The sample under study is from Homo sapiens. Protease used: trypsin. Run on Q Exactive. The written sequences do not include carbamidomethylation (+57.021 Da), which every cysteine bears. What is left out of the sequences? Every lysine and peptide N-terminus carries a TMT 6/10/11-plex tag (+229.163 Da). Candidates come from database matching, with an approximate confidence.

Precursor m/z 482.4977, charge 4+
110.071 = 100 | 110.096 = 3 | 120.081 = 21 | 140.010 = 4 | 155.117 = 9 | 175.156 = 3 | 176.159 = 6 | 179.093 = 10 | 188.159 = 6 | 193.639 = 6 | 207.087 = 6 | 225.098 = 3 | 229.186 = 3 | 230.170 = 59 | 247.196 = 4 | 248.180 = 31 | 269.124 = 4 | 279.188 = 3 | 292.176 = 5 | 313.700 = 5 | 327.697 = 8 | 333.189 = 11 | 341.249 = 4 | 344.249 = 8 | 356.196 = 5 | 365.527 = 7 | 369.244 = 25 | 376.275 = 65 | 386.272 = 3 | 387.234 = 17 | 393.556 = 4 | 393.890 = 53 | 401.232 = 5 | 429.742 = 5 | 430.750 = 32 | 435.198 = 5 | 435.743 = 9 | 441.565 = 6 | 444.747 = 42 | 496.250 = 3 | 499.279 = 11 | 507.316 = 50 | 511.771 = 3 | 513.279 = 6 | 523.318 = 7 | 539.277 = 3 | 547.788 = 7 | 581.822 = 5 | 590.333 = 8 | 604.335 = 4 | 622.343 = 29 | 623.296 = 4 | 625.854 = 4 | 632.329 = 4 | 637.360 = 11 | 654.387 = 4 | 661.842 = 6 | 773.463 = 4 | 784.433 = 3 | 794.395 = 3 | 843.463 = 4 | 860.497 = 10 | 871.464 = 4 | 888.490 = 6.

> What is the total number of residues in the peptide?
A total of 12 residues.

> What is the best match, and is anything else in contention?
RPGNFSHS[Phospho]LDMK
How sure: very high, 98%
Close rivals: none close

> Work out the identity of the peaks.
376.275 [y1], 507.316 [y2], 622.343 [y3], 386.272 [b1], 193.639 [b1^2], 654.387 [b4], 327.697 [b4^2], 401.232 [b5^2], 888.490 [b6], 444.747 [b6^2], 513.279 [b7^2], 604.335 [y3-18], 523.318 [b3-17], 637.360 [b4-17], 784.433 [b5-17], 871.464 [b6-17], 435.743 [b6-18^2], 547.788 [b8-98^2], 661.842 [b10-98^2], 860.497 [a6], 207.087 [internal SH-18], 225.098 [internal SH], 269.124 [internal PGN], 110.071 [imm. H], 120.081 [imm. F], 230.170 [cleaved tag]

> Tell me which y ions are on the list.
y1, y2 and y3.